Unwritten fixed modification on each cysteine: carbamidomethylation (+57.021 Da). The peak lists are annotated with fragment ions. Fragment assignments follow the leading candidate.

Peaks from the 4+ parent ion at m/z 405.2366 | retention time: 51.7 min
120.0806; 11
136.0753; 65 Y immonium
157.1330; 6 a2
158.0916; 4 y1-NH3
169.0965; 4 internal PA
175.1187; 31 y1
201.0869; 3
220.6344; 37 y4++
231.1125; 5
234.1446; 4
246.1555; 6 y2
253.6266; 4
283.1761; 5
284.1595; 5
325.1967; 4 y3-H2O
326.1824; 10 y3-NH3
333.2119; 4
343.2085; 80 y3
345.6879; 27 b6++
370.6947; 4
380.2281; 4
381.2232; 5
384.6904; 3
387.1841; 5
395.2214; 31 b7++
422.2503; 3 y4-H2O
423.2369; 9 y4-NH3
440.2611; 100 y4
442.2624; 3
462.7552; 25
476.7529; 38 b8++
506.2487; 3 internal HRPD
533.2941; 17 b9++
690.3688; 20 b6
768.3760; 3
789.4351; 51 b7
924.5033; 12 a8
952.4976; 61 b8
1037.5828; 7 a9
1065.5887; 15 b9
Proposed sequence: ALHRPDVYLLPPAR - 99%
Modifications: none
Chemical formula: C75H120N22O18
Precursor mass error: +1.4 ppm
Intensity explained: 87%
Cleavages seen: 8 of 13
Measured neutral mass: 1616.917 Da
Order taken from the database: A1-D6

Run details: Sample source (organism): Homo sapiens. Enzyme: trypsin. For these measurements the instrument was LTQ Orbitrap Elite and fragmentation was done by HCD.